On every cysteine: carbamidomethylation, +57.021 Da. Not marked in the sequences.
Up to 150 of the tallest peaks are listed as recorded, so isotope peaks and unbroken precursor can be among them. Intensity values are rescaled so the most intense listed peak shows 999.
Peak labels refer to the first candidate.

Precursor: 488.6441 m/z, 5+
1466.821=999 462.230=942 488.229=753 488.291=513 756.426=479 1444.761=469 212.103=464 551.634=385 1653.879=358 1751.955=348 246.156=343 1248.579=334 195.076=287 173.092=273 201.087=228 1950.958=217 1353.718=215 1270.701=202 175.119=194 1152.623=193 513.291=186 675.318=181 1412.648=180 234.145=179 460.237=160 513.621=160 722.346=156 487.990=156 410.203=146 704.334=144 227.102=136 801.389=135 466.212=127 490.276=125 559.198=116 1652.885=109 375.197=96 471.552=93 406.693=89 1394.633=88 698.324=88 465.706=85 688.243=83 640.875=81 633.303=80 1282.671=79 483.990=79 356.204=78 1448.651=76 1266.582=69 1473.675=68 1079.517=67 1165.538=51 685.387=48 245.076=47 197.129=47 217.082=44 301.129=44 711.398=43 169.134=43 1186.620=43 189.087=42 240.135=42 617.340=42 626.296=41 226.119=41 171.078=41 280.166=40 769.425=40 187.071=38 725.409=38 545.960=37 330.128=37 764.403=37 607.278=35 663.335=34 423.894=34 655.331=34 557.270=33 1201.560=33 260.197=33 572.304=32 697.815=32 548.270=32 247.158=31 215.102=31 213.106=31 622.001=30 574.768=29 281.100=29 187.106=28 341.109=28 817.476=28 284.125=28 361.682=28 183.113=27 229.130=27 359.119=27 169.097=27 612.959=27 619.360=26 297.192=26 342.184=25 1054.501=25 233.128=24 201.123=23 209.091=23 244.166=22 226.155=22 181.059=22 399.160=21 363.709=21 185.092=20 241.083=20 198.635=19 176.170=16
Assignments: 173.092: a2; 201.087: b2; 234.145: y2; 284.125: internal DAP; 297.192: internal KPA; 330.128: b3; 341.109: internal END-H2O; 359.119: internal END; 460.237: y4; 513.291: y14(3+); 513.621: y14(3+) M+1; 551.634: y15(3+); 559.198: b5; 685.387: y12(2+); 688.243: b6; 756.426: y7; 1270.701: y11; 1466.821: y13; 1652.885: y15; 1751.955: y16
Proposed sequence: AEENDEVDAPVKEEKPAKPESK
Estimated probability: 99%
Mods: none | Theoretical neutral mass: 2438.1813 Da | Bonds covered: 12 of 21 | Residues the ladder does not order: A1-E2, N4-D5, K12-K15, P16-K18, P19-E20, S21-K22

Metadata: The sample analysed here came from Nematostella vectensis. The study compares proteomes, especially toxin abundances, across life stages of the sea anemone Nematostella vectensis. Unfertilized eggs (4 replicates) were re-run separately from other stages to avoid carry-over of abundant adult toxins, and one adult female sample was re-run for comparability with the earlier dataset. Protein digestion was performed with trypsin. The experiment used Q Exactive as its mass spectrometer. Charge deconvolution was applied to those fragments whose charge was readable.